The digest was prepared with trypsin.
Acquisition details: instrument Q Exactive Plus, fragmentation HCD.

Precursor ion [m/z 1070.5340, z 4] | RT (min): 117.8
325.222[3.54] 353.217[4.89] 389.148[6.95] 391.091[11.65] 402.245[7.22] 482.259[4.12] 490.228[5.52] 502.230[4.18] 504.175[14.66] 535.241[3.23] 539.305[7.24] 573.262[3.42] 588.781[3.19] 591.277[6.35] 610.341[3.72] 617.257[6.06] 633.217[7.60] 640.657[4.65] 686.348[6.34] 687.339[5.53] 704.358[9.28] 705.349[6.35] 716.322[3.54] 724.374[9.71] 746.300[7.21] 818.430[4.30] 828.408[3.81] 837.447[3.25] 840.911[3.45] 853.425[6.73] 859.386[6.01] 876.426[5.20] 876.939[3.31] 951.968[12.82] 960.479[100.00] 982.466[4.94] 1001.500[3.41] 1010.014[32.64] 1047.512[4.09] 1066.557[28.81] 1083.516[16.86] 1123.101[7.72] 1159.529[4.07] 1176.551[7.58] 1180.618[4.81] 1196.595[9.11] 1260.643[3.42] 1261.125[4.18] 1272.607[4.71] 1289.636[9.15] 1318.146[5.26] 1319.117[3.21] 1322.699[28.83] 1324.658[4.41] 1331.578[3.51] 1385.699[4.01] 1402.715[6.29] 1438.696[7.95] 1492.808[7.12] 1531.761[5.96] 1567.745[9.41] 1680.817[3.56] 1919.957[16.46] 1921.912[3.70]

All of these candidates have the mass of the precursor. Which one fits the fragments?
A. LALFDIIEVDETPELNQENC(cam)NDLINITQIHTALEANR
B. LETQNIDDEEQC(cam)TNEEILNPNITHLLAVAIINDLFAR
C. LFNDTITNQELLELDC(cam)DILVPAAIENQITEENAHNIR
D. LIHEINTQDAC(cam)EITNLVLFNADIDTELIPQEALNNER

Result: C, LFNDTITNQELLELDC(cam)DILVPAAIENQITEENAHNIR. The matched b and y ions number 0 for A, 0 for B, 29 for C and 0 for D.

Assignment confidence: confident, 99%
Annotation: 353.217 PAAI internal; 389.148 LDC(cam) internal; 391.091 DC(cam)D internal; 402.245 y3; 482.259 PAAIE internal; 490.228 b4; 502.230 C(cam)DIL internal; 504.175 LDC(cam)D internal; 539.305 y4; 573.262 b5-H2O; 591.277 b5; 610.341 y5; 640.657 y17^3; 686.348 b6-H2O; 687.339 b6-NH3; 704.358 b6; 840.911 y14^2; 853.425 y7; 876.426 y15^2; 951.968 y17-NH3^2; 960.479 y17^2; 982.466 y8; 1001.500 y18-NH3^2; 1010.014 y18^2; 1047.512 b9; 1066.557 y19^2; 1083.516 y9; 1123.101 y20^2; 1159.529 b10-NH3; 1176.551 b10; 1180.618 y21^2; 1196.595 y10; 1272.607 b11-NH3; 1289.636 b11; 1318.146 y23^2; 1324.658 y11; 1385.699 b12-NH3; 1402.715 b12; 1438.696 y12; 1531.761 b13; 1567.745 y13; 1680.817 y14; 1919.957 y17